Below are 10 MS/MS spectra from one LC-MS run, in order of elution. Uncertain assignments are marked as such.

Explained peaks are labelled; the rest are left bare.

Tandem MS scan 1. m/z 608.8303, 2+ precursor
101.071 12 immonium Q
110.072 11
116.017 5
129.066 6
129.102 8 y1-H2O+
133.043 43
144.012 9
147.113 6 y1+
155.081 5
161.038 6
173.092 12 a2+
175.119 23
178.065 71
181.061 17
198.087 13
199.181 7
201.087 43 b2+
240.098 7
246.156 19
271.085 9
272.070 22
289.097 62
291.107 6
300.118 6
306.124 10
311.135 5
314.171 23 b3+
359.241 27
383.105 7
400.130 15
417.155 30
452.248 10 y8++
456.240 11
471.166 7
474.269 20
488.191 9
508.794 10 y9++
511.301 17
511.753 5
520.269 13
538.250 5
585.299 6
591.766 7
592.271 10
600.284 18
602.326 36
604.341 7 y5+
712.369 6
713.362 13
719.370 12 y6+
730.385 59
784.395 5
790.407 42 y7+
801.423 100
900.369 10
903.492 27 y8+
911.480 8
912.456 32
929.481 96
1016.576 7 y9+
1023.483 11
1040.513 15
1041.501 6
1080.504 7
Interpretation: AEIIADK[+57.0215]QSGK 70%

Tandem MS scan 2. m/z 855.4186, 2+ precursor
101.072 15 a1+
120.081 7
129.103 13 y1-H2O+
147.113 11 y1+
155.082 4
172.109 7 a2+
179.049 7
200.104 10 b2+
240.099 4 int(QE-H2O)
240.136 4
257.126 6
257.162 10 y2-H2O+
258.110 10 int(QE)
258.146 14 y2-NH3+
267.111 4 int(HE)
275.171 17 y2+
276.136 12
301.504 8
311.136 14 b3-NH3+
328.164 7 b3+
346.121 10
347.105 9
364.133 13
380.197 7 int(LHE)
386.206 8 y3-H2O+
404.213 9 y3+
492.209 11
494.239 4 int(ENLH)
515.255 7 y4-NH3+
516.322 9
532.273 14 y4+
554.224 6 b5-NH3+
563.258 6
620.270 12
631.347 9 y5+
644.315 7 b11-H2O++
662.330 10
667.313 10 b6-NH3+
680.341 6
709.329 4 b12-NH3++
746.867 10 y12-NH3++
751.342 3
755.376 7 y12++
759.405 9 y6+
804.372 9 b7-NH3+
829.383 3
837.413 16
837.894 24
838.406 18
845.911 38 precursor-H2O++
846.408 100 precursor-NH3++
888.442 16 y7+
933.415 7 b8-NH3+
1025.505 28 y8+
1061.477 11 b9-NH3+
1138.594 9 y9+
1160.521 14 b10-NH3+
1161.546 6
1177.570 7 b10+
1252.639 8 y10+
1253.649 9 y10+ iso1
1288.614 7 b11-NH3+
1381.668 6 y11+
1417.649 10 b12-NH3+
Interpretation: QAQENLHEQVQEQK isolated at M+1 99%

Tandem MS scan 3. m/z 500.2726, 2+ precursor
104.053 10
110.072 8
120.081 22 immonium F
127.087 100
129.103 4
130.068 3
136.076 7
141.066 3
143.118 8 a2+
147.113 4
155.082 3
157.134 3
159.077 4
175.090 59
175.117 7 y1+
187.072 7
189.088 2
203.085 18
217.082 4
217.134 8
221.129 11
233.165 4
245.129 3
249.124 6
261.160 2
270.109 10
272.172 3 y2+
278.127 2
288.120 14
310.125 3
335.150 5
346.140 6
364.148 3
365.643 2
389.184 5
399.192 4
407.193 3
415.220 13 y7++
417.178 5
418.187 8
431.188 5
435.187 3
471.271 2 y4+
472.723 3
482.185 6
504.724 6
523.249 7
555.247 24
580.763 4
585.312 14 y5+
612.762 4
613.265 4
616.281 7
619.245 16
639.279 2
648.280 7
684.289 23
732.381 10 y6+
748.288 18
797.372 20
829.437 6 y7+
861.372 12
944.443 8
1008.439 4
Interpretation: GLPFNAQPR 90%

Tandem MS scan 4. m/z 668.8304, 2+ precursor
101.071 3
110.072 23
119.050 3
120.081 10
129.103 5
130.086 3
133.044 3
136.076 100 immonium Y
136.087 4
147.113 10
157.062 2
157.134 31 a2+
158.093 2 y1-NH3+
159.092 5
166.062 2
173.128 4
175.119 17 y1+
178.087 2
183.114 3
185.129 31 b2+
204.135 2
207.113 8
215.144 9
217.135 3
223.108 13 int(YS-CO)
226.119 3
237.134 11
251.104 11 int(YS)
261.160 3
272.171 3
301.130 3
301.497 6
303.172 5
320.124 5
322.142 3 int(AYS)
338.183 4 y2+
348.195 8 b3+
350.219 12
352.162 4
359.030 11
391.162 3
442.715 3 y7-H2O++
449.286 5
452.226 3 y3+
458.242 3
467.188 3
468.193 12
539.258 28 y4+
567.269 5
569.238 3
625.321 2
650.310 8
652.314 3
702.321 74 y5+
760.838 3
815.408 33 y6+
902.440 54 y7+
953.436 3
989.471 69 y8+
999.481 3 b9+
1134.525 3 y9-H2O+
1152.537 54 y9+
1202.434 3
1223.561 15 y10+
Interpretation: LAYSSIYSNYR 99%

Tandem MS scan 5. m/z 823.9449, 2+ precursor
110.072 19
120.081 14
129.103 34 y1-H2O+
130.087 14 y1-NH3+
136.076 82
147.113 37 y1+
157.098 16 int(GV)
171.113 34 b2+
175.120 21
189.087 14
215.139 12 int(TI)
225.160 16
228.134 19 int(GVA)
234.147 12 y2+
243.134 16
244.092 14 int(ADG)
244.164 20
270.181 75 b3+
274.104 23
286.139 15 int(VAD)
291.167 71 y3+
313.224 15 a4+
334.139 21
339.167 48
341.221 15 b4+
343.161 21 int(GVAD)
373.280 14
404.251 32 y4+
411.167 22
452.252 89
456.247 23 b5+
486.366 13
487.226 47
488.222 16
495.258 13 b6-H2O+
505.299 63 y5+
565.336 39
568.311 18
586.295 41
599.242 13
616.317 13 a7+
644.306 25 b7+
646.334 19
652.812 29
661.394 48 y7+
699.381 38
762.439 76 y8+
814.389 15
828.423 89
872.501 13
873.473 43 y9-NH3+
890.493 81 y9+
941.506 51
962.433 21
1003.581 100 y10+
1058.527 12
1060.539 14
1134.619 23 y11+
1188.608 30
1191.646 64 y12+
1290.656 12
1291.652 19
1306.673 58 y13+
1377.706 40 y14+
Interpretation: LGVADGMLQTGVTIGSK 99%

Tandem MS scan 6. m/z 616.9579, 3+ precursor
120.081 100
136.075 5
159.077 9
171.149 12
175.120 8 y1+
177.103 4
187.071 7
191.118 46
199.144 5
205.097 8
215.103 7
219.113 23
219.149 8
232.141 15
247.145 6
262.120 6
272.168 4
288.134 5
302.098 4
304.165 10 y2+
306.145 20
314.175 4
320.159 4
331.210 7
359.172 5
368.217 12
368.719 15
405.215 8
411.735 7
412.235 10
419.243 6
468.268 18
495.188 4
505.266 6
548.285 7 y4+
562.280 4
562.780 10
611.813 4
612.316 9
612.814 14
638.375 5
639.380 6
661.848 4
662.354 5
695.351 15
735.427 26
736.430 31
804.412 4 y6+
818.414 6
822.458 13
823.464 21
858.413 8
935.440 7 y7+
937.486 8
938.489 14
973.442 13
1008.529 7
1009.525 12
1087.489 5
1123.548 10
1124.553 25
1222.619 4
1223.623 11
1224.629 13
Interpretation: QMIMANPQMQQLMER 60%

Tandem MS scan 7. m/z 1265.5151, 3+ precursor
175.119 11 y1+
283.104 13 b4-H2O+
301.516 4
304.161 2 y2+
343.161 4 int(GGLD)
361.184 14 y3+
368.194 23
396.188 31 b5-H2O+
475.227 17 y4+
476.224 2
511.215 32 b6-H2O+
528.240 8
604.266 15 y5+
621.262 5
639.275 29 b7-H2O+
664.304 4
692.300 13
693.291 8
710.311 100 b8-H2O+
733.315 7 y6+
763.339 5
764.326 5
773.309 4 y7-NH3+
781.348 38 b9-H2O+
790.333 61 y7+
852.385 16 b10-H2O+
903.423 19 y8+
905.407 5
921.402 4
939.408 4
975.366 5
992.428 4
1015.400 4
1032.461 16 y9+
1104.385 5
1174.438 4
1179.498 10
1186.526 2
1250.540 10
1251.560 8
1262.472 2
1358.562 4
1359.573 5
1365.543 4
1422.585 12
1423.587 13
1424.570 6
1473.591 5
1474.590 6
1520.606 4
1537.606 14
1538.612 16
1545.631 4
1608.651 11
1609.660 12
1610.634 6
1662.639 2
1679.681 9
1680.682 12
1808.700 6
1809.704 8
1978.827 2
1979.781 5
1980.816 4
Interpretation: Q[+0.9840]GGGLDQAAASAAEDDDEEGLEAADGDAMELGEENGER isolated at M+1 30%; alternatively QGGGLDQAAASAAEDDDEEGLEAADGDAMELGEENGER isolated at M+2 15%; alternatively QGGGLDQ[+0.9840]AAASAAEDDDEEGLEAADGDAMELGEENGER isolated at M+1 10%

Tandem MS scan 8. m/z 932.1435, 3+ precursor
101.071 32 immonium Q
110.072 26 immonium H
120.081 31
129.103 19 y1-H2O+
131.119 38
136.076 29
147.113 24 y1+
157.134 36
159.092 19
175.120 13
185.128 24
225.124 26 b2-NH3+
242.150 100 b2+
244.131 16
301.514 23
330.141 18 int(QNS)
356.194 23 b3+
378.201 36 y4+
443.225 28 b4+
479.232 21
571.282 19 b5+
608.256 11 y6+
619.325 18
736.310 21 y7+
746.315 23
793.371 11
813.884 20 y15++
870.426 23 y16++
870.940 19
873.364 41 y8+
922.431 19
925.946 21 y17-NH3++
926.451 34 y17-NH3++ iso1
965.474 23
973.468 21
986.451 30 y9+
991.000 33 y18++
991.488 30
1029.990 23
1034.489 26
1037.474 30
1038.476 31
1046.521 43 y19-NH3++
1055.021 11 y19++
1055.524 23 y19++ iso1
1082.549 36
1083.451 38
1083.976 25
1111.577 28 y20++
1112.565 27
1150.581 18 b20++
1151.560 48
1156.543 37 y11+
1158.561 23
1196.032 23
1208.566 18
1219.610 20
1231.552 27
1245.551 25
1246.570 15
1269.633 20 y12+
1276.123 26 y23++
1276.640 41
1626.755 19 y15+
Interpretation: IQNSQLQLQLNQDLGILHQDDGSSK isolated at M+2 75%; alternatively IQNSQLQ[+0.9840]LQLNQDLGILHQDDGSSK isolated at M+1 10%; alternatively IQNSQLQLQ[+0.9840]LNQDLGILHQDDGSSK isolated at M+1 5%

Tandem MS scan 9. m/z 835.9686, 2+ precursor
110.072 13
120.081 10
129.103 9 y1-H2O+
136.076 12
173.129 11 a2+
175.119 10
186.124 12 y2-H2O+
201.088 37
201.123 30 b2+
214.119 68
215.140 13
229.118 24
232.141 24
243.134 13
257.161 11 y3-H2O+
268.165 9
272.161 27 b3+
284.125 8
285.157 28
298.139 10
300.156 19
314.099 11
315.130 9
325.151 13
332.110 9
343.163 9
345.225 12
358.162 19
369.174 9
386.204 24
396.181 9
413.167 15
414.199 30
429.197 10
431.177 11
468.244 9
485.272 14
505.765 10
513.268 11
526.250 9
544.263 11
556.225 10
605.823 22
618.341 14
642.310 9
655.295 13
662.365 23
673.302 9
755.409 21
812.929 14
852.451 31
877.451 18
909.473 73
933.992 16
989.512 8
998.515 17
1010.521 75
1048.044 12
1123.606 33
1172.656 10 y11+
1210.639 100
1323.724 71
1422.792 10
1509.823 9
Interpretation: SLAVQSEELLQVVAGK 30%

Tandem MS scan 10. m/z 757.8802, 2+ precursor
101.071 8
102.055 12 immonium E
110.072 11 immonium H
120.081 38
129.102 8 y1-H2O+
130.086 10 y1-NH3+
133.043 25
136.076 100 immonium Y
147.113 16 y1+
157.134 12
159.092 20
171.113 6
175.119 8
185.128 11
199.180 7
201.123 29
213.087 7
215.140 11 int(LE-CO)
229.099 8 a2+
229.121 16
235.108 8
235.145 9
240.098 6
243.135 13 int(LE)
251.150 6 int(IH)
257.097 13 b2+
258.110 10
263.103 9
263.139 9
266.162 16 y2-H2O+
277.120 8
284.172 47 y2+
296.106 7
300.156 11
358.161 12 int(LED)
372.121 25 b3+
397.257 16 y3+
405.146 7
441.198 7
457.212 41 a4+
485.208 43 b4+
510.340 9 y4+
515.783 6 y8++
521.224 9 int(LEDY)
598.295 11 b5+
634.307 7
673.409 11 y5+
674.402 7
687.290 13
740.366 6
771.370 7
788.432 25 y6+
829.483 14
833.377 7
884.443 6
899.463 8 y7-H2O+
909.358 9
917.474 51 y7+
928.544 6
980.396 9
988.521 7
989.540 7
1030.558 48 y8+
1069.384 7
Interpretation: C[+39.9949]LDILEDYLIHK 75%

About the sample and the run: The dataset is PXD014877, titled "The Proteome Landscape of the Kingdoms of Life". Sample conditions: organism: Gallus gallus; fraction: high-pH fraction 7. The digestion used trypsin. The instrument in this experiment was Q Exactive; ions were fragmented by HCD.